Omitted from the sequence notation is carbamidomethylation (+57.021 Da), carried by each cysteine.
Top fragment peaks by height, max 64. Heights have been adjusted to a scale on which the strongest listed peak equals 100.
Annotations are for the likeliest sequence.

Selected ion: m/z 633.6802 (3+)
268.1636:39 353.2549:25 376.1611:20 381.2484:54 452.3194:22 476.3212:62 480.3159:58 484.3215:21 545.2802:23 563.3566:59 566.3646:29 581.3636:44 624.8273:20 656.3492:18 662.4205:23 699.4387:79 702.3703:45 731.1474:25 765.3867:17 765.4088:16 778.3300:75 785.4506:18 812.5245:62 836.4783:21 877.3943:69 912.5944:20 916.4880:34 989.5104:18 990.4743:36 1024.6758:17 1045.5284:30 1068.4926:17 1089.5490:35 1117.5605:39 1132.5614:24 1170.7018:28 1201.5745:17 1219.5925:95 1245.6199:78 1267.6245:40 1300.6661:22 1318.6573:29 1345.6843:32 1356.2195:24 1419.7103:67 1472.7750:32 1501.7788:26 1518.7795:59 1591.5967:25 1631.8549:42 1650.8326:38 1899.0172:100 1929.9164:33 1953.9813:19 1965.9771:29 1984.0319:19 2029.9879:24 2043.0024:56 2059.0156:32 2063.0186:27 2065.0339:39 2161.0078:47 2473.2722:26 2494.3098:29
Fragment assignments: 268.1636 (b3) | 353.2549 (a4) | 381.2484 (b4) | 452.3194 (a5) | 480.3159 (b5) | 1045.5284 (y9-NH3) | 1419.7103 (y12) | 1518.7795 (y13) | 1631.8549 (y14) | 1899.0172 (parent)
Interpretation: PGLLVVEEIISSEEEKK 0.25

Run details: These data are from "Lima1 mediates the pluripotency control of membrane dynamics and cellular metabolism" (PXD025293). The material is from Mus musculus. Recorded for this sample: treatment: proximity-dependent biotinylation of Lima1 interactors; extract: anti-biotin antibody enrichment of biotinylated peptides. The sample was digested using trypsin. Analysis was carried out on timsTOF Pro. Multiply charged fragments may be listed at their singly charged m/z, since the data were charge-deconvoluted.